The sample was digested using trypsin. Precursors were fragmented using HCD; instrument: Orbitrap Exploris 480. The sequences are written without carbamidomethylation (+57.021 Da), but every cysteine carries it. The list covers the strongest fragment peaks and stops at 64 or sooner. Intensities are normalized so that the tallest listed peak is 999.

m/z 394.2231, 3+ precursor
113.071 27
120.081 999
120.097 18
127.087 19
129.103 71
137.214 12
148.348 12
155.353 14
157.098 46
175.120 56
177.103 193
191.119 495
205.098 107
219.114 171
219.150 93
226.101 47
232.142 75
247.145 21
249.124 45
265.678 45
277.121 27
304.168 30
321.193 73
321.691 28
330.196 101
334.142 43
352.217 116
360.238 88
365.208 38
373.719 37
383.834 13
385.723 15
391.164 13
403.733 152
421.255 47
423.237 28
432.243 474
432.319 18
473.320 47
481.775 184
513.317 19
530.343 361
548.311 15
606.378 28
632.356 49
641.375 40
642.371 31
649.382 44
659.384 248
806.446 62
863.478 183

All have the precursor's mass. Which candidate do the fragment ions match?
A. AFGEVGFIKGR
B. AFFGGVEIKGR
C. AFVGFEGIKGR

C, which is AFVGFEGIKGR. Matching the b and y ions to the spectrum gives 6 for A, 6 for B and 14 for C.

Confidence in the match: 99%
Annotated peaks:
immonium F	120.081
a2	191.119
y8^2	432.243
y5	530.343
y6	659.384
int(GF-28)	177.103
y9^2	481.775
y8	863.478
b2	219.114
y7^2	403.733
int(GF)	205.098
y6^2	330.196
int(FV-28)	219.150
y3	360.238
y2	232.142
y6-18^2	321.193
int(VG-28)	129.103
y7	806.446
y1	175.120
y4	473.320
int(VG)	157.098
int(FE-28)	249.124
y5^2	265.678
int(GFE)	334.142
y6-18	641.375
int(FVG)	304.168
y8-18^2	423.237
int(FE)	277.121
int(FV)	247.145
y5-17	513.317
int(GFEG)	391.164